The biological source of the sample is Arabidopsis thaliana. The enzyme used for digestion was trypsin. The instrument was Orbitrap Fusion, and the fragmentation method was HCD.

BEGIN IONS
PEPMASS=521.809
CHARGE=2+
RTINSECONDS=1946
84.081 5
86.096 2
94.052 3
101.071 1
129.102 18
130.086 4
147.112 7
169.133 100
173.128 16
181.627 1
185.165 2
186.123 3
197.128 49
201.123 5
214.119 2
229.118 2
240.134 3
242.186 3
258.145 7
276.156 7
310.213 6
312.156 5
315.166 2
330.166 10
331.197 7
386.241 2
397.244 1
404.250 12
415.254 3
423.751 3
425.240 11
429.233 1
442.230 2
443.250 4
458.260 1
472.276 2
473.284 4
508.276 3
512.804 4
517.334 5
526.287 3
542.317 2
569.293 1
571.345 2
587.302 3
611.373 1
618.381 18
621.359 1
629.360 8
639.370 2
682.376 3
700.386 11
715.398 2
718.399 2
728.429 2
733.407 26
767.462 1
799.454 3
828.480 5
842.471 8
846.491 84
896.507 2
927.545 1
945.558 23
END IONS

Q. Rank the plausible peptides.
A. PVLDTLKEK (very high)

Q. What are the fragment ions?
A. 169.13 is a2, 846.49 is y7, 197.13 is b2, 733.41 is y6, 945.56 is y8, 129.10 is y1-18, 618.38 is y5, 404.25 is y3, 425.24 is b4, 330.17 is LDT internal, 276.16 is y2, 147.11 is y1, 258.15 is y2-18, 310.21 is b3, 84.08 is Imm-K-17, 828.48 is y7-18, 312.16 is LDT-18 internal, 517.33 is y4, 201.12 is LD-28 internal, 512.80 is parent-18(2+), 443.25 is LDTL internal, 130.09 is y1-17, 473.28 is y8(2+), 242.19 is LK internal, 508.28 is b5-18, 526.29 is b5, 423.75 is y7(2+), 86.10 is Imm-L/I, 386.24 is y3-18, 715.40 is y6-18, 896.51 is b8, 472.28 is TLKE internal, 639.37 is b6, 229.12 is LD internal, 621.36 is b6-18, 927.55 is y8-18, 429.23 is VLDT internal, 397.24 is a4, 611.37 is a6, 458.26 is DTLK internal, 767.46 is b7

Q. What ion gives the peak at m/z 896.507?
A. The ion b8 accounts for m/z 896.507: the first 8 residues (PVLDTLKE), charge 1+.

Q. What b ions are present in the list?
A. b2, b3, b4, b5, b6, b7 and b8.

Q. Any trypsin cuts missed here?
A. The count is 1, after K7.

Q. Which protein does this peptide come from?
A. DEAD-box ATP-dependent RNA helicase 35 (RH35, Q9LU46), residues 156 to 164.